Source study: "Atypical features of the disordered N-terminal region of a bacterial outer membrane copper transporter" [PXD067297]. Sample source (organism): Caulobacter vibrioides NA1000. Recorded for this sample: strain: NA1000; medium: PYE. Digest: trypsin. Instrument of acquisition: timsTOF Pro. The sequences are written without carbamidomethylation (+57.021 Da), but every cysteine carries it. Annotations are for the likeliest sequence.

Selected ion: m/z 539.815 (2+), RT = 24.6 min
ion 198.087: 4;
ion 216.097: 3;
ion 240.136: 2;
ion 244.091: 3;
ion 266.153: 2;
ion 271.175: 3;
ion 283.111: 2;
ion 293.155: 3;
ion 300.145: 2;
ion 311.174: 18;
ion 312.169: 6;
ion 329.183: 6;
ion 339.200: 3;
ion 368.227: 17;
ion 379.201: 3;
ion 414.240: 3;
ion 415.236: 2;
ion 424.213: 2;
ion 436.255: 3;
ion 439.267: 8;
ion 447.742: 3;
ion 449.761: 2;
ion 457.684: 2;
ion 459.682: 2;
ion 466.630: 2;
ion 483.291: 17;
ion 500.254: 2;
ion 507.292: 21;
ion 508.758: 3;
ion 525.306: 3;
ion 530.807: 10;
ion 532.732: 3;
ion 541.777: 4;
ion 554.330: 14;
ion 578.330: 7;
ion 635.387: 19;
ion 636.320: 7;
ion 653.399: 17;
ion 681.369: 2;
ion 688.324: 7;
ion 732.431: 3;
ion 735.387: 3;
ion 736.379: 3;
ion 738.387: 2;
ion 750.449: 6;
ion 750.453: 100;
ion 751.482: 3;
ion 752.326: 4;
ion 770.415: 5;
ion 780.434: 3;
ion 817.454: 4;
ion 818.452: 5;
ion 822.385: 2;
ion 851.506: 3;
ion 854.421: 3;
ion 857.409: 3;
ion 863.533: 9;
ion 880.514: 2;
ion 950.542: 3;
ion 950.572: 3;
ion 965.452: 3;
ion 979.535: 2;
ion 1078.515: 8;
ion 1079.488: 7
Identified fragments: {"507.292": "b5-H2O", "311.174": "b3-H2O", "483.291": "y5", "653.399": "y7", "368.227": "y4-H2O", "554.330": "y6", "530.807": "precursor-H2O²⁺", "863.533": "y9", "578.330": "b6-H2O", "329.183": "b3", "750.449": "y8", "818.452": "b9-NH3", "817.454": "b9-H2O", "198.087": "b2-H2O", "950.572": "y10", "525.306": "b5", "216.097": "b2", "436.255": "int PVAPA", "271.175": "int AAK", "339.200": "int VAPA", "240.136": "int APA"}
Interpretation: QSIPVAPAAKP
Est. probability: 0.99
Mods: none
Elemental formula: C49H83N13O14
Intensity explained: 40%
Protein: DUF2155 domain-containing protein (CCNA_01963, A0A0H3C7V3)
Protein positions: 202-212
Taxon: Caulobacter vibrioides
Neutral mass: 1077.615 Da
Order taken from the database: P7-P11